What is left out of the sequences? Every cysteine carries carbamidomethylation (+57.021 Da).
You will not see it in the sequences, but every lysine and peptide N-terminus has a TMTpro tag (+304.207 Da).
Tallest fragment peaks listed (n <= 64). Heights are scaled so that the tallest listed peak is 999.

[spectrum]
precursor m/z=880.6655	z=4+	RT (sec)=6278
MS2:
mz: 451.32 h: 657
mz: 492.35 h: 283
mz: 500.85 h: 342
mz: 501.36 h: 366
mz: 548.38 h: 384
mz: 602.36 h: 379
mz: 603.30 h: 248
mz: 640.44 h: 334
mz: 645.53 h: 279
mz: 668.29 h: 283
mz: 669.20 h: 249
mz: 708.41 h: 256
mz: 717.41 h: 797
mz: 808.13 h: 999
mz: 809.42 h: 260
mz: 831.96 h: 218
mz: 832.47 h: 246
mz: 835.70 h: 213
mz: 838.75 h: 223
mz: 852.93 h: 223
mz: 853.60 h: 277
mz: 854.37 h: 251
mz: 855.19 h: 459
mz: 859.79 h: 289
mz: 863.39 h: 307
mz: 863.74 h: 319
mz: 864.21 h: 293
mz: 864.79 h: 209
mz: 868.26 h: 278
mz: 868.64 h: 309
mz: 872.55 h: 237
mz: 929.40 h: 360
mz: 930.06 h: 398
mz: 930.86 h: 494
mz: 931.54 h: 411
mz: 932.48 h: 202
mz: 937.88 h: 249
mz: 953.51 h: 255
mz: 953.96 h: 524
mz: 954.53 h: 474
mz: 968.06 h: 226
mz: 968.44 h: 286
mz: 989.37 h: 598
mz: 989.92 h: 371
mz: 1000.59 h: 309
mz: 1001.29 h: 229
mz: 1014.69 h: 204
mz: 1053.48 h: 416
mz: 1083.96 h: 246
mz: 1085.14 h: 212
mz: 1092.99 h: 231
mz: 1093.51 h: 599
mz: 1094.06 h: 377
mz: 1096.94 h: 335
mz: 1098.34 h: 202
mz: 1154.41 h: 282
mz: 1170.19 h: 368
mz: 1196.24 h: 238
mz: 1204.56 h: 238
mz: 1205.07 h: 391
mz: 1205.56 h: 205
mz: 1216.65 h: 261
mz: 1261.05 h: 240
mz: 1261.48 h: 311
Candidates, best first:
  STFFNVLTNSQASAENFPFCTIDPNESR + a sodium ion in place of a proton (+21.982 Da) (site open) [0.40]
Fragment matches:
717.41: y6
1093.51: b17(2+)
989.37: y17(2+)
931.54: y8
602.36: y5
1096.94: y19(2+)
640.44: b3
1000.59: b6
953.51: y16(2+) or b15-18(2+)
1261.05: y22(2+)
932.48: y8 isotope

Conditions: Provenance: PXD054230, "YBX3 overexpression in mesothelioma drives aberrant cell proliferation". The analysed material came from Homo sapiens. Protease: trypsin. Run on Orbitrap Fusion Lumos, fragmented with CID. Low-resolution MS/MS; allow 0.5 m/z on fragment masses.